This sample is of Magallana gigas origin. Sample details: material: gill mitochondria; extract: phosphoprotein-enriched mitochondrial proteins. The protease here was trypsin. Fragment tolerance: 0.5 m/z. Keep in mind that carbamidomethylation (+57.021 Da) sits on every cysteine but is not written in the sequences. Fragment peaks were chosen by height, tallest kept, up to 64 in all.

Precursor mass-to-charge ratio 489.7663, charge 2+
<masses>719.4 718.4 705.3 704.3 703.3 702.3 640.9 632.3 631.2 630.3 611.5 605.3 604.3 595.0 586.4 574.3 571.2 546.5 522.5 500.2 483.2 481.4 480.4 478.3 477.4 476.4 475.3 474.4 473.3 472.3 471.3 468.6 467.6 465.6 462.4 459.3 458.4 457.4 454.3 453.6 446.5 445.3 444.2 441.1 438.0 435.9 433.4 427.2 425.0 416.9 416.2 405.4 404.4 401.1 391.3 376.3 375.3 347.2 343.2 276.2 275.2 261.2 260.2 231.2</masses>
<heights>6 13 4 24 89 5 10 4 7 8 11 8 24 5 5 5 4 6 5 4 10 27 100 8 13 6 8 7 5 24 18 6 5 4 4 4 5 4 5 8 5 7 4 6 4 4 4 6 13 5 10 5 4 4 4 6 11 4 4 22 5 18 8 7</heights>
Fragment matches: y3 261.2, y5 475.3, y6 604.3, y7 703.3, y8++ 416.2, b2 276.2, b3 375.3, b6 718.4, a3 347.2, parent-H2O++ 480.4, y6 isotope 605.3, y7 isotope 704.3, b6 isotope 719.4
Candidates, best first:
1) FKVEVDGGK 99%
Mods: none
Chemical formula: C44H71N11O14
Calculated mass: 977.5182 Da
Observed mass: 977.518 Da
Order taken from the database: V5-D6, G7-K9